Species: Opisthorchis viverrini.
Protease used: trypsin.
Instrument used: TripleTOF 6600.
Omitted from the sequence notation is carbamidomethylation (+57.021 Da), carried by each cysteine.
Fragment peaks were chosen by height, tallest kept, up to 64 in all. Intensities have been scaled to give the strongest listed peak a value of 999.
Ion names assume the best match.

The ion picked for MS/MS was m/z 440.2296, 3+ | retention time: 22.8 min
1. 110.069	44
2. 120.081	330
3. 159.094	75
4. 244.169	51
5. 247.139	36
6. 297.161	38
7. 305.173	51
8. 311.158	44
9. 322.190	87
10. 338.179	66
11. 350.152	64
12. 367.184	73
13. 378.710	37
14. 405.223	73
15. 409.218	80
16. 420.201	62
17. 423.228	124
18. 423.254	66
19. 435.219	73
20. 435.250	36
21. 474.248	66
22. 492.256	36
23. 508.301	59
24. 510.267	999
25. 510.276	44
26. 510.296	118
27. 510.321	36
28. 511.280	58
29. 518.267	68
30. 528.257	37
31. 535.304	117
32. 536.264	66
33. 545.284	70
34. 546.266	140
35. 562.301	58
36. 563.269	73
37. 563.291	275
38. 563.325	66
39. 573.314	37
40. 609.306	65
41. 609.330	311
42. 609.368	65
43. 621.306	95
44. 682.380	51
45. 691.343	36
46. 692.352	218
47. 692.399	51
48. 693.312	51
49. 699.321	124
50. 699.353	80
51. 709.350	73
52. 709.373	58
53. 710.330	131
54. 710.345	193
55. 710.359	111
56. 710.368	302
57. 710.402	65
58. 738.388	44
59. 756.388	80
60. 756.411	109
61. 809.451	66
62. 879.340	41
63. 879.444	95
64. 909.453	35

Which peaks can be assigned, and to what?
H immonium = 110.069, F immonium = 120.081, y5++ = 305.173, y2 = 322.190, b3-NH3 = 350.152, y6++ = 378.710, b7++ = 405.223, y3 = 423.228, y4-H2O = 492.256, y4 = 510.267, a5 = 535.304, b5-H2O = 545.284, b5-NH3 = 546.266, b5 = 563.291, y5 = 609.330, b6-H2O = 692.352, b6 = 710.359, y6-H2O = 738.388, y6 = 756.411, b8-NH3 = 879.444

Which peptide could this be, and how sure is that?
QHTPVFVSTFR (0.90)

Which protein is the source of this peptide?
FERM domain-containing protein (T265_08136, A0A074ZLE0), residues 161 to 171.

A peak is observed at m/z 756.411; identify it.
The ion observed at m/z 756.411 is y6. It represents the last 6 residues (FVSTFR), charge 1+.

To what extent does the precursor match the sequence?
Error -12.1 ppm vs. calculated m/z 440.2349.